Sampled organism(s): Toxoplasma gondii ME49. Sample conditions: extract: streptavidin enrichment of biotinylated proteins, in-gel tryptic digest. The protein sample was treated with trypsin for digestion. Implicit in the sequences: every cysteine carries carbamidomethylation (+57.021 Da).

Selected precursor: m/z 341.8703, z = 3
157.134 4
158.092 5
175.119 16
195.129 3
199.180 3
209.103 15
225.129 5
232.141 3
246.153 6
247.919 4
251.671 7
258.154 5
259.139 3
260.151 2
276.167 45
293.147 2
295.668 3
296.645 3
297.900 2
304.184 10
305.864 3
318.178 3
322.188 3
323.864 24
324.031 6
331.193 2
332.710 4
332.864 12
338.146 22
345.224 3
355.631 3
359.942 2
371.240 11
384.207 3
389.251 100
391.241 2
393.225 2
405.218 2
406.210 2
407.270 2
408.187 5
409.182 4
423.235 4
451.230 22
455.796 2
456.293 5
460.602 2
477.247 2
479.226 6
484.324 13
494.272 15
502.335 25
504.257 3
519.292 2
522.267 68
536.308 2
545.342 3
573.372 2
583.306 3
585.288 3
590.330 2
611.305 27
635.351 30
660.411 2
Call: AHELALLTR
Confidence in the match: high, 99%
PTMs: none
Mass error: +1.7 ppm
Backbone bonds with an ion: 7 of 8
Taxon: Toxoplasma gondii
Measured neutral mass: 1022.589 Da
Annotated peaks:
ion	m/z
y1	175.119
y2	276.167
y3	389.251
y3++	195.129
y4	502.335
y4++	251.671
y5	573.372
b2	209.103
b3	338.146
b4	451.230
b5	522.267
b6	635.351
b6++	318.178
y1-NH3	158.092
y2-H2O	258.154
y2-NH3	259.139
y3-H2O	371.240
y4-H2O	484.324
b5-H2O	504.257
a4	423.235
a5	494.272